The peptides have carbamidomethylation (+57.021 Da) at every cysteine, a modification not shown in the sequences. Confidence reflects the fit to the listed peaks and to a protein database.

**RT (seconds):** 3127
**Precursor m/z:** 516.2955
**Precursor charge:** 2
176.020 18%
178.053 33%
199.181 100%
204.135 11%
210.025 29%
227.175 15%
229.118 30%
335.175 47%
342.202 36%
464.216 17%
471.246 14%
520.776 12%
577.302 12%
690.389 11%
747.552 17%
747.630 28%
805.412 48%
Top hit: LLDLLEMGK
Reliability: 0.99
Other candidates: none
Mods: none
Molecular formula: C46H82N10O14S
Error: +3.1 ppm
Neutral mass: 1030.576 Da
Order not fixed by the main ion series: G8-K9
Fragment annotation:
a2	199.181
y2	204.135
b2	227.175
internal-LD	229.118
y3	335.175
b3	342.202
y4	464.216
internal-DLLE	471.246
y5	577.302
y6	690.389
y7	805.412

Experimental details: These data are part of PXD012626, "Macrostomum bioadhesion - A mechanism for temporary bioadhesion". Sample species: Macrostomum lignano. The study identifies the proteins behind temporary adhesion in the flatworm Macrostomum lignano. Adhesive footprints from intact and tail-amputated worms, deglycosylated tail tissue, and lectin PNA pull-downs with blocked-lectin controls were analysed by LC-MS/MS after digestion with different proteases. Footprint, tail tissue or PNA pull-down proteins reduced (DTT), alkylated (iodoacetamide), digested with trypsin, chymotrypsin, V8, LysC or LysN, ZipTip C18 cleanup; nano-HPLC C18 column coupled to Q Exactive. Conditions of this sample: strain: DV1; material: tail tissue; extract: deglycosylated. The digesting enzyme was trypsin. Fragmentation was carried out by HCD, with Q Exactive as the instrument.